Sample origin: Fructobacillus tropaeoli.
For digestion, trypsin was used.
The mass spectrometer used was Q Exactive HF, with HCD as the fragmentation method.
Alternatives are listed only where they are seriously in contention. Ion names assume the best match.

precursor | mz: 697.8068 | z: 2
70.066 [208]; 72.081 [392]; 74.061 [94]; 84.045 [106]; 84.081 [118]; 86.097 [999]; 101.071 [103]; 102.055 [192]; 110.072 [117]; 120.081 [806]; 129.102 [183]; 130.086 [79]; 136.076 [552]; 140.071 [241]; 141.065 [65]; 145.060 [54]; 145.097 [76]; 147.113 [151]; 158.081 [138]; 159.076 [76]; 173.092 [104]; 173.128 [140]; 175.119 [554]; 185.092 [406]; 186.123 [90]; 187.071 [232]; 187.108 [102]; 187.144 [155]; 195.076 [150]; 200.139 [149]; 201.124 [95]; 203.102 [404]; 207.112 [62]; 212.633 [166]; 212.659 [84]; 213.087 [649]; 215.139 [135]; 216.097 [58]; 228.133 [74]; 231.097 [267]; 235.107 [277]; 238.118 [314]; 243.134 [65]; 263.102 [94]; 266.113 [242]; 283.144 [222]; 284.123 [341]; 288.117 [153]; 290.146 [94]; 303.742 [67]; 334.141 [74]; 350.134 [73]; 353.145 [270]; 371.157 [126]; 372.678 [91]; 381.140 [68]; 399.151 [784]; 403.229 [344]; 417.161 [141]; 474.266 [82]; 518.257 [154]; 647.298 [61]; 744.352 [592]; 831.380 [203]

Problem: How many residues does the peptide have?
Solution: The peptide is 12 residues long.

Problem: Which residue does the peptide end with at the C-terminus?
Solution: Arginine [R].

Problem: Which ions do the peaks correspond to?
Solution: 175.119 [y1], 290.146 [y2], 403.229 [y3], 518.257 [y4], 647.298 [y5], 744.352 [y6], 372.678 [y6²⁺], 831.380 [y7], 231.097 [b2], 417.161 [b4], 213.087 [b2-H2O], 284.123 [b3-H2O], 399.151 [b4-H2O], 102.055 [a1], 203.102 [a2], 145.097 [internal TA-CO], 159.076 [internal AD-CO], 173.092 [internal TA], 185.092 [internal SP], 187.071 [internal AD], 207.112 [internal FS-CO], 235.107 [internal FS], 263.102 [internal DF], 288.117 [internal TAD], 334.141 [internal ADF], 350.134 [internal DFS], 70.066 [imm P], 74.061 [imm T], 84.045 [imm E-H2O], 86.097 [imm L/I], 120.081 [imm F]

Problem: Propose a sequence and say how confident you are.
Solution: ETADFSPEDLDR
Est. probability: 99%

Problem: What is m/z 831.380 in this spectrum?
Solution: m/z 831.380 is identified as y7, representing the last 7 residues (SPEDLDR), charge 1+.

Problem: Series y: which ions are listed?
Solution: y1, y2, y3, y4, y5, y6 and y7.

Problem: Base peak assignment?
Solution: The ion imm L/I gives the peak at m/z 86.097; it corresponds to the immonium ion of leucine or isoleucine.

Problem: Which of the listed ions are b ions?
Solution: b2 and b4.